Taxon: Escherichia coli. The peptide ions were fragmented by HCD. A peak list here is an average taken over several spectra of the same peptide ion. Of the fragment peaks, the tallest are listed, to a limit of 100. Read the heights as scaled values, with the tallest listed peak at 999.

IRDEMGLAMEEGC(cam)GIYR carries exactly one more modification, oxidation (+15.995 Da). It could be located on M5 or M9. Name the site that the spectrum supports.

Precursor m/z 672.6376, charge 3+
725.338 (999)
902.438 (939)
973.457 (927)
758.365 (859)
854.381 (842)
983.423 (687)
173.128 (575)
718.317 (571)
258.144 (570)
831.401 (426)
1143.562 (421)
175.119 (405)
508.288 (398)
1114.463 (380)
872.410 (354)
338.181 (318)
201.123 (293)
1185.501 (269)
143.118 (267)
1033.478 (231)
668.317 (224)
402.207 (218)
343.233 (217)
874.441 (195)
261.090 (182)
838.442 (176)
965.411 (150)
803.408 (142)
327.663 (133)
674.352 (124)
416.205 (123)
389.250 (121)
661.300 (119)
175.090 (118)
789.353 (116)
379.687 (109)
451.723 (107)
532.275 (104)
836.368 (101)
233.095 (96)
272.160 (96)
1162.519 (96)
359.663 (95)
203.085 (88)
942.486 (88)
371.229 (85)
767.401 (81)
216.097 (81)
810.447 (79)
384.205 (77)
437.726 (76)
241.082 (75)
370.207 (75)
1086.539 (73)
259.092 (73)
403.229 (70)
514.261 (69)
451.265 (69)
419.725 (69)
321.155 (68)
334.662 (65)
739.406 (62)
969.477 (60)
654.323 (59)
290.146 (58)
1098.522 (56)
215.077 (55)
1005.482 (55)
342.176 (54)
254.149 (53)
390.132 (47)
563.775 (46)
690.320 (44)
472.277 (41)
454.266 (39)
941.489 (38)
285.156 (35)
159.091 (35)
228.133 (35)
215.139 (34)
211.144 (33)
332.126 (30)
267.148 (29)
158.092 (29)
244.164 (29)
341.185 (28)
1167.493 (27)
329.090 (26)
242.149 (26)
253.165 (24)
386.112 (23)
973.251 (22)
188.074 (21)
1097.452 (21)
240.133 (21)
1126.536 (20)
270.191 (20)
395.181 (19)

It is M5, and not M9, that fits b6 at 718.317, b7 at 831.401 and b8 at 902.438. The answer is M5, corresponding to IRDEM(ox)GLAMEEGC(cam)GIYR.

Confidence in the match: 99%
Fragment annotation: 158.092 y1-NH3 | 175.090 int AM-CO | 175.119 y1 | 203.085 int AM | 233.095 int ME-CO | 241.082 int EE-H2O | 242.149 int GLA | 253.165 b2-NH3 | 259.092 int EE | 261.090 int ME | 270.191 b2 | 321.155 y2-NH3 | 332.126 int AME | 334.662 y5^2 | 338.181 y2 | 359.663 b6^2 | 390.132 int MEE | 416.205 b7^2 | 451.265 y3 | 451.723 b8^2 | 508.288 y4 | 514.261 b4 | 654.323 b6-CH4SO | 661.300 b5 | 668.317 y5 | 690.320 a6 | 718.317 b6 | 725.338 y6 | 767.401 b7-CH4SO | 803.408 a7 | 831.401 b7 | 836.368 y7-H2O | 838.442 b8-CH4SO | 854.381 y7 | 874.441 a8 | 902.438 b8 | 965.411 y8-H2O | 969.477 b9-CH4SO | 983.423 y8 | 1005.482 a9 | 1033.478 b9 | 1098.522 b10-CH4SO | 1114.463 y9 | 1162.519 b10 | 1167.493 y10-H2O | 1185.501 y10